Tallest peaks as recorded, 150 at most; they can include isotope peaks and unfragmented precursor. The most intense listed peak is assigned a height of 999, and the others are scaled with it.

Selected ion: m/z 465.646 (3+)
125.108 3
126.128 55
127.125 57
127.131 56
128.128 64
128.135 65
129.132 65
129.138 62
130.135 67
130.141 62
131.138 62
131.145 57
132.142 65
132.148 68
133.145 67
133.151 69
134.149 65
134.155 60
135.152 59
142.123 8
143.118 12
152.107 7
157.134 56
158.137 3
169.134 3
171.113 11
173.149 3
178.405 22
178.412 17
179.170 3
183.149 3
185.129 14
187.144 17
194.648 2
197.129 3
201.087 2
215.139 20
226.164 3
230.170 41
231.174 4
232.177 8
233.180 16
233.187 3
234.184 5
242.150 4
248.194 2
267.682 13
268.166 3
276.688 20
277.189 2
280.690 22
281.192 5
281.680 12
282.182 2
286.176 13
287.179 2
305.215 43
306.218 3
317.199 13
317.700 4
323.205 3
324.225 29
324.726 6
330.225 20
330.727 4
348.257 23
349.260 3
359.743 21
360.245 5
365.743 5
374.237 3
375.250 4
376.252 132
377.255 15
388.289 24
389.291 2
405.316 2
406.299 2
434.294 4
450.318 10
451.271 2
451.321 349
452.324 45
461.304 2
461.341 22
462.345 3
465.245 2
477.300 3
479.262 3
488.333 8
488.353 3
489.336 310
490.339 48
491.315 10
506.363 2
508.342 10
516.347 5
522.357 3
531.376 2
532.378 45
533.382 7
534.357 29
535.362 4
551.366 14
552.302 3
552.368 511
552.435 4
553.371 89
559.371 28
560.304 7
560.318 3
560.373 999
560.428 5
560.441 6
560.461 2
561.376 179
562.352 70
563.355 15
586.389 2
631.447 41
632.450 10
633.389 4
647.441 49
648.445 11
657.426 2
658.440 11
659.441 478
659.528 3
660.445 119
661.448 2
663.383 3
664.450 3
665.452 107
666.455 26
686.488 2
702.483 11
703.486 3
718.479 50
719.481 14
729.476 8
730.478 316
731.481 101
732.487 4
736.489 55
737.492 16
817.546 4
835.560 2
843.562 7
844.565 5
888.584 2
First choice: (+304.21)-ALAVALTK(+304.21)
Assignment confidence: 99%
Alternatives: nothing close
Modified residues: a TMTpro tag on the N-terminus and a TMTpro tag on K8 | Elemental formula: C52[13C]14H117N11[15N]4O16 | Explained intensity: 88% | Bond coverage: 7 of 7 | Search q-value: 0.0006 | Taxon: Homo sapiens
Labelled peaks:
* 126.128 = tag reporter
* 127.125 = tag reporter
* 127.131 = tag reporter
* 128.128 = tag reporter
* 128.135 = tag reporter
* 129.132 = tag reporter
* 129.138 = tag reporter
* 130.135 = tag reporter
* 130.141 = tag reporter
* 131.138 = tag reporter
* 131.145 = tag reporter
* 132.142 = tag reporter
* 132.148 = tag reporter
* 133.145 = tag reporter
* 133.151 = tag reporter
* 134.149 = tag reporter
* 134.155 = tag reporter
* 135.152 = tag reporter
* 143.118 = int. AV-CO
* 157.134 = int. LA-CO
* 158.137 = int. LA-CO M+1
* 171.113 = int. AV
* 185.129 = int. LA
* 187.144 = int. LT-CO
* 197.129 = int. LT-H2O
* 215.139 = int. LT
* 226.164 = y1²⁺
* 242.150 = int. AVA
* 267.682 = y2-H2O²⁺
* 268.166 = int. ALT-H2O
* 276.688 = y2²⁺
* 277.189 = y2²⁺ M+1
* 286.176 = int. ALT
* 287.179 = int. ALT M+1
* 305.215 = whole tag
* 306.218 = whole tag M+1
* 324.225 = y3-H2O²⁺
* 324.726 = y3-H2O²⁺ M+1
* 348.257 = a1
* 349.260 = a1 M+1
* 359.743 = y4-H2O²⁺
* 360.245 = y4-H2O²⁺ M+1
* 376.252 = b1
* 377.255 = b1 M+1
* 434.294 = y1-NH3
* 451.321 = y1
* 452.324 = y1 M+1
* 461.341 = a2
* 462.345 = a2 M+1
* 489.336 = b2
* 490.339 = b2 M+1
* 532.378 = a3
* 533.382 = a3 M+1
* 534.357 = y2-H2O
* 535.362 = y2-H2O M+1
* 552.368 = y2
* 553.371 = y2 M+1
* 560.373 = b3
* 631.447 = a4
* 632.450 = a4 M+1
* 647.441 = y3-H2O
* 648.445 = y3-H2O M+1
* 659.441 = b4
* 660.445 = b4 M+1
* 661.448 = b4 M+2
* 665.452 = y3
* 666.455 = y3 M+1
* 702.483 = a5
* 703.486 = a5 M+1
* 718.479 = y4-H2O
* 719.481 = y4-H2O M+1
* 730.478 = b5
* 731.481 = b5 M+1
* 732.487 = b5 M+2
* 736.489 = y4
* 737.492 = y4 M+1
* 817.546 = y5-H2O
* 835.560 = y5
* 843.562 = b6
* 844.565 = b6 M+1
* 888.584 = y6-H2O

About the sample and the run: The sample was obtained from Homo sapiens. Experimental condition: strain: HCT116; material: cell lysate; extract: soluble fraction after 48-58 °C heat gradient; multiplexed treatments: water control, O-acetyl-ADP-ribose, ADP-ribose, nicotinamide, NAD, AMP (1 mM each). The protease here was trypsin. Spectra were recorded on Orbitrap Fusion Lumos using HCD fragmentation.